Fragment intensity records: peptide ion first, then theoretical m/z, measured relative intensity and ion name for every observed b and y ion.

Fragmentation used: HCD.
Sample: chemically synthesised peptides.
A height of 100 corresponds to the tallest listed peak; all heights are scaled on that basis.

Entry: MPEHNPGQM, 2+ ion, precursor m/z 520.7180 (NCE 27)
150.058[69] y1
229.101[11] b2
278.117[20] y2
305.126[4] b5++
335.138[6] y3
358.143[3] b3
382.163[32] b7++
432.191[100] y4
446.193[99] b8++
455.198[84] y8++
495.202[18] b4
546.234[13] y5
609.245[92] b5
683.293[8] y6
706.298[7] b6
763.319[81] b7
812.336[9] y7
891.378[74] b8
909.388[88] y8

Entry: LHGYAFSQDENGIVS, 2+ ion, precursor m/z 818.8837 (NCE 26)
106.050[1] y1
205.118[31] y2
251.150[9] b2
308.172[2] b3
318.202[1] y3
375.224[1] y4
471.235[4] b4
489.267[1] y5
510.233[1] b9++
542.272[8] b5
574.754[4] b10++
618.309[1] y6
631.775[7] b11++
660.286[100] b12++
689.341[16] b6
716.828[16] b13++
766.362[4] b14++
776.373[4] b7
904.431[6] b8
948.427[1] y9
1019.458[6] b9
1148.501[8] b10
1262.544[5] b11
1319.565[36] b12
1432.649[22] b13

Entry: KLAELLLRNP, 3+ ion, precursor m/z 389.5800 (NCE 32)
116.071[13] y1
230.114[3] y2
242.186[5] b2
250.153[2] y4++
306.695[2] y5++
313.223[6] b3
386.215[28] y3
442.266[17] b4
469.313[1] b8++
499.299[100] y4
526.335[1] b9++
555.350[31] b5
612.383[24] y5
668.434[4] b6
725.467[1] y6

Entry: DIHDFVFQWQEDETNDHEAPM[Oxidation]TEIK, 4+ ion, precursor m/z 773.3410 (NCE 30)
147.113[9] y1
260.197[18] y2
366.177[14] b3
389.239[1] y3
437.708[5] b7++
481.204[27] b4
490.287[6] y4
501.738[2] b8++
536.261[5] y9++
593.774[2] y10++
594.777[3] b9++
628.273[56] b5
650.796[5] y11++
701.319[11] y12++
727.341[100] b6
734.375[26] y6
765.841[12] y13++
805.412[11] y7
823.354[28] y14++
874.409[36] b7
887.875[54] y15++
944.389[14] b23+++
951.905[18] y16++
952.908[10] b15++
1002.468[47] b8
1044.944[22] y17++
1071.514[9] y9
1188.547[7] b9

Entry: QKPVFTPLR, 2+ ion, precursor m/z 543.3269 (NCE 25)
175.119[1] y1
257.161[3] b2
385.256[3] y3
415.250[18] y7++
479.298[3] y8++
486.303[5] y4
633.372[9] y5
732.440[3] y6
829.493[100] y7
911.535[1] b8

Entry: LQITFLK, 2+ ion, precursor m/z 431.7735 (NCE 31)
147.113[20] y1
242.150[44] b2
260.197[22] y2
375.231[3] y6++
407.265[19] y3
508.313[31] y4
621.397[100] y5
749.456[32] y6

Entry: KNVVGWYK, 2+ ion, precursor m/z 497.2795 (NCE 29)
147.113[41] y1
243.145[10] b2
310.176[38] y2
342.214[15] b3
342.695[1] b6++
433.232[1] y7++
441.282[8] b4
496.255[11] y3
498.303[5] b5
553.277[53] y4
652.345[54] y5
684.383[18] b6
751.414[53] y6
847.446[12] b7
865.457[100] y7

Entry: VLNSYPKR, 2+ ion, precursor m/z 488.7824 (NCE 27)
175.119[6] y1
213.160[34] b2
282.169[1] y4++
303.214[1] y2
325.685[2] y5++
327.203[7] b3
382.706[42] y6++
400.267[24] y3
414.235[3] b4
439.248[46] y7++
563.330[13] y4
577.298[1] b5
650.362[29] y5
764.405[100] y6
877.489[10] y7

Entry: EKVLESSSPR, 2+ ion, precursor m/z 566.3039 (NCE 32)
175.119[8] y1
258.145[21] b2
357.213[49] b3
359.204[7] y3
446.236[11] y4
470.297[5] b4
501.783[15] y9++
533.268[50] y5
662.310[67] y6
775.394[100] y7
874.463[89] y8

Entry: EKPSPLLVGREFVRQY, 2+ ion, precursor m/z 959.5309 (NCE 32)
182.081[6] y1
258.145[9] b2
310.140[7] y2
355.198[12] b3
442.230[9] b4
466.241[12] y3
565.309[7] y4
577.309[3] y9++
633.851[4] y10++
712.378[25] y5
726.914[3] b13++
738.920[28] y12++
765.451[3] b7
782.436[6] y13++
804.965[33] b14++
830.962[100] y14++
841.420[13] y6
868.994[24] b15++
895.010[74] y15++

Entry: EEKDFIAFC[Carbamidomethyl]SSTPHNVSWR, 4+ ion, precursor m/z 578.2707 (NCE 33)
175.119[20] y1
361.198[5] y2
399.704[26] y6++
444.203[12] y11+++
448.230[100] y3
493.226[7] y12+++
498.754[9] y8++
502.214[8] b4
542.270[16] y9++
547.299[21] y4
585.786[55] y10++
649.283[26] b5
657.787[12] b11++
661.342[40] y5
665.802[76] y11++
739.336[29] y12++
762.367[14] b6
798.401[14] y6
833.404[22] b7
895.453[88] y7
996.501[9] y8
1083.533[8] y9
1170.565[14] y10